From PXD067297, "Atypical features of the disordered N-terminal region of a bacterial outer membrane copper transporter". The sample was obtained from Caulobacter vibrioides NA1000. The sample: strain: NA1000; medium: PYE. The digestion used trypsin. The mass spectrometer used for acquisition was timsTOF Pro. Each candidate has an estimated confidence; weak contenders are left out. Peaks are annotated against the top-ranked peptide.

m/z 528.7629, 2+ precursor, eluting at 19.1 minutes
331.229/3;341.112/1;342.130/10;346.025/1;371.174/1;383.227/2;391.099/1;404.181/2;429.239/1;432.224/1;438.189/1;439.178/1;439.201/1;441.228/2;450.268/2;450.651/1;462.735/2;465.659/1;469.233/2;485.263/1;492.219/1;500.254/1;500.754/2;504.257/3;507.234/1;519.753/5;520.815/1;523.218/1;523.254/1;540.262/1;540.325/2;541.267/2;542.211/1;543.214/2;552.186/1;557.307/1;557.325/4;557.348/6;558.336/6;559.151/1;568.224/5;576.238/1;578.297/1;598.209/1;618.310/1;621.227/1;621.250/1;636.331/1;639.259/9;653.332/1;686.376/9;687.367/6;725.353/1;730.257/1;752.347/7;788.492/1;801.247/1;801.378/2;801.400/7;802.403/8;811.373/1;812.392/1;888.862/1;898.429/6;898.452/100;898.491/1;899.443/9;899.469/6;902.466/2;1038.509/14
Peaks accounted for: y3 +AIK 331.229, y5 +PE 557.325, y6 +E 686.376, y7 +D 801.400, y8 +P 898.452, y9++ +T 500.254, precursor-H2O++ 519.753, internal-PDE 342.130, internal-PDEPE 568.224, internal-PDEPEA 639.259, y7 M+1 802.403
Possible peptides: {"GTPDEPEAIK": "99%"}
Chemical formula: C45H73N11O18
Theoretical neutral mass: 1055.5135 Da
Error: -2.1 ppm
Source protein: UDP-N-acetylenolpyruvoylglucosamine reductase (murB, B8H085)
Cleavage: one end was not made by the enzyme
Residues the ladder does not order: P6-E7, A8-K10